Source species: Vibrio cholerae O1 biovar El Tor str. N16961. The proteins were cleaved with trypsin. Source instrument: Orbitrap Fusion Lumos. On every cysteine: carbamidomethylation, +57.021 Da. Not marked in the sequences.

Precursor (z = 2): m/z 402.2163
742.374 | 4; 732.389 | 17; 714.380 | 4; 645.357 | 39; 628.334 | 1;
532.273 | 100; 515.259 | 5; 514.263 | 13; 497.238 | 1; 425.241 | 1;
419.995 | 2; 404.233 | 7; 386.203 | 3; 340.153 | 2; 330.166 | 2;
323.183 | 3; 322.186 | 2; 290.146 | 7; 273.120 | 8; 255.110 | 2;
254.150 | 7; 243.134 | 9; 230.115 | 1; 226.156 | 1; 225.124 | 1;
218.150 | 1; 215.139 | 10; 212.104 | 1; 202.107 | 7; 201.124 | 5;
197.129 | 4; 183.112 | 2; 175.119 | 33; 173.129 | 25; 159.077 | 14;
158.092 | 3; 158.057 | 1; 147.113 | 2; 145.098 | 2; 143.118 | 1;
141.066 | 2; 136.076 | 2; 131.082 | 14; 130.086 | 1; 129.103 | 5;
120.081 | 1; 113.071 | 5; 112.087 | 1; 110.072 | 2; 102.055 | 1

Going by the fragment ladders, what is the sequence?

Precursor m/z 402.2163, charge 2+, neutral mass 802.418 Da.

y ladder, read from the C-terminal end, beginning with water plus a proton (19.018):
y1 175.119: +156.101 = R
y2 290.146: +115.027 = D
y4 532.273: +242.127 = maybe E + L/I, or K + N; order not shown
y5 645.357: +113.084 = L/I
y6 732.389: +87.032 = S
Step from the final y ion to the whole peptide (MH+): 71.04 = A

From these steps alone: ASL[242.127 Da]DR. Mass does not tell L from I, so L stands for either.

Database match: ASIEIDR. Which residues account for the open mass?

242.127: EI, 242.127 by calculation
Total: 802.418 Da calculated, 802.418 Da from the precursor.

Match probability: 99%
Marked peaks: immonium E at 102.055, immonium R-NH3 at 112.087, a2 at 131.082, b2-H2O at 141.066, y1-NH3 at 158.092, b2 at 159.077, internal SI-CO at 173.129, y1 at 175.119, internal SI-H2O at 183.112, internal SI at 201.124, internal IE-CO at 215.139, internal IE-H2O at 225.124, internal IE at 243.134, b3-H2O at 254.150, y2-NH3 at 273.120, y2 at 290.146, y5 2+ at 323.183, internal SIE at 330.166, y3-NH3 at 386.203, y4-H2O at 514.263, y4 at 532.273, y5-NH3 at 628.334, y5 at 645.357, y6-H2O at 714.380, y6 at 732.389